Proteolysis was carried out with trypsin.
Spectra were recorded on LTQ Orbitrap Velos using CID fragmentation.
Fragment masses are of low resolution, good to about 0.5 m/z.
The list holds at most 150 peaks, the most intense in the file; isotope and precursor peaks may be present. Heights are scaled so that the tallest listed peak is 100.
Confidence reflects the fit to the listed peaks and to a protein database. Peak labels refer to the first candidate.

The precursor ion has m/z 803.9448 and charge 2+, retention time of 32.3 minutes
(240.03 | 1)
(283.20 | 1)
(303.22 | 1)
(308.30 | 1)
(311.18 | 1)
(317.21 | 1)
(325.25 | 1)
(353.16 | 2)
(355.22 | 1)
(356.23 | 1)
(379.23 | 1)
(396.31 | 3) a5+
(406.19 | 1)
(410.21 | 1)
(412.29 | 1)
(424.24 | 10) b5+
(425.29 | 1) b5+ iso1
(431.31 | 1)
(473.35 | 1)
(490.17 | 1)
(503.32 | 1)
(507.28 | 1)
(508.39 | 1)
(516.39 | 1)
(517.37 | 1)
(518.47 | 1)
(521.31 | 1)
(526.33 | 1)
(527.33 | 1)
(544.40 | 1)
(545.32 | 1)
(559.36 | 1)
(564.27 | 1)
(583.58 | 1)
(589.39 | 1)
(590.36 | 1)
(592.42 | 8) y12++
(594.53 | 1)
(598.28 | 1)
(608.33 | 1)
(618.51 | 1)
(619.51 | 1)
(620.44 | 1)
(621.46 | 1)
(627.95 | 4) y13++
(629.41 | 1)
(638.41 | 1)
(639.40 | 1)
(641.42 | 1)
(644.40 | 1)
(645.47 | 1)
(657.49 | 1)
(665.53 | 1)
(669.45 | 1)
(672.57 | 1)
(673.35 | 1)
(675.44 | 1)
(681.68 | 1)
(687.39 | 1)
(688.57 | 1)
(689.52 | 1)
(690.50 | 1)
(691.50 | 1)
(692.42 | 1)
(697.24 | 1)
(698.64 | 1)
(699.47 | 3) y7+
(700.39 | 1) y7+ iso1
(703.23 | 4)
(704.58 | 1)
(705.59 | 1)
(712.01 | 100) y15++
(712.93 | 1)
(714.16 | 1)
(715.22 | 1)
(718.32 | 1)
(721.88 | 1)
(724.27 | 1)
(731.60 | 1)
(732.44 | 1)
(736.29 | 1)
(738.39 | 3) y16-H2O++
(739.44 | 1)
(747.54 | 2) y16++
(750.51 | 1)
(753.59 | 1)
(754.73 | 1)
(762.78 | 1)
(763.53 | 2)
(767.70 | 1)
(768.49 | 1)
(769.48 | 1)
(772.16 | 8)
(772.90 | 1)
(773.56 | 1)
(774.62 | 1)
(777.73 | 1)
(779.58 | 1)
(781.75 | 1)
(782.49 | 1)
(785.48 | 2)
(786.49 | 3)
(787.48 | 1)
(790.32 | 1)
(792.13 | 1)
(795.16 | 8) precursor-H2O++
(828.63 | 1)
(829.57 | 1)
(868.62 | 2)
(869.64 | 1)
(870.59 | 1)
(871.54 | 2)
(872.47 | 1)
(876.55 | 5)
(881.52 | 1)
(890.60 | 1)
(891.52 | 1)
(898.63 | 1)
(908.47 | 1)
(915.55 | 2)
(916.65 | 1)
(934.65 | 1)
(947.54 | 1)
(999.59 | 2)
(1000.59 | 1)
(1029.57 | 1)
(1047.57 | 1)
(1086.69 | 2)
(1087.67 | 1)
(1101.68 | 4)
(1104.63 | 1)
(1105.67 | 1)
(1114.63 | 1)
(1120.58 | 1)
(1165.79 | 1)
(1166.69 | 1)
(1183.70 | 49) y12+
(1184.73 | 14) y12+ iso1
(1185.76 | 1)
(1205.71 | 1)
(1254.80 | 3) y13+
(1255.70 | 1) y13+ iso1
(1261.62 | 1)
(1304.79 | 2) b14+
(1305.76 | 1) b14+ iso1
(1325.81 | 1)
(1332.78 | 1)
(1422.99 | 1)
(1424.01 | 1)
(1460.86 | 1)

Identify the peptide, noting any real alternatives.
IAPAAPGNSEPVTVGVK
How sure: confident, 99%